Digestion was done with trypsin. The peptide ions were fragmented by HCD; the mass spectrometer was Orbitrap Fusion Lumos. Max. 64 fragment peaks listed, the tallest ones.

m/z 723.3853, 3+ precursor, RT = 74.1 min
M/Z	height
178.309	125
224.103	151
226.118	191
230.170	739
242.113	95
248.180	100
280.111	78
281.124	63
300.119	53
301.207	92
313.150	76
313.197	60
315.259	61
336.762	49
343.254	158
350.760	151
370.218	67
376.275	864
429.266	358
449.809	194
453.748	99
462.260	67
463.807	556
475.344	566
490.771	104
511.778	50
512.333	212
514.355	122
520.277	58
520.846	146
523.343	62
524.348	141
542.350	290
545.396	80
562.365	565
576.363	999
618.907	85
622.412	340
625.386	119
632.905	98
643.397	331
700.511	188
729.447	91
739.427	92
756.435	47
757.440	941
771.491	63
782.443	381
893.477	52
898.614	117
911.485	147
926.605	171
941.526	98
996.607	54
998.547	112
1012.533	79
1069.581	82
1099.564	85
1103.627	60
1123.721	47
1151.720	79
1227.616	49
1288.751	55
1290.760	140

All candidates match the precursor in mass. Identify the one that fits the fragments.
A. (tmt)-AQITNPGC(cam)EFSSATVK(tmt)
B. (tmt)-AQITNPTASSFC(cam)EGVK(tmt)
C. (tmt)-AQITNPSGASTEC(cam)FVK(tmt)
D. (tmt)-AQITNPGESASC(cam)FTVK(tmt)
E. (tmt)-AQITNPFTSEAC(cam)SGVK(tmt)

The answer is C.

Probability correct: 99%
Fragment matches: [(757.44, "b5"), (376.28, "y1"), (230.17, "intact tag"), (475.34, "y2"), (782.44, "y4"), (429.27, "b2"), (622.41, "y3"), (643.40, "b4"), (542.35, "b3"), (224.10, "internal PSG-H2O"), (911.49, "y5"), (514.36, "a3"), (625.39, "b4-H2O"), (998.55, "b8"), (941.53, "b7"), (242.11, "internal PSG"), (301.21, "b1"), (739.43, "b5-H2O"), (729.45, "a5"), (1099.56, "y7"), (1069.58, "b9"), (1012.53, "y6"), (313.15, "internal TNP"), (893.48, "y5-H2O"), (1227.62, "y9")]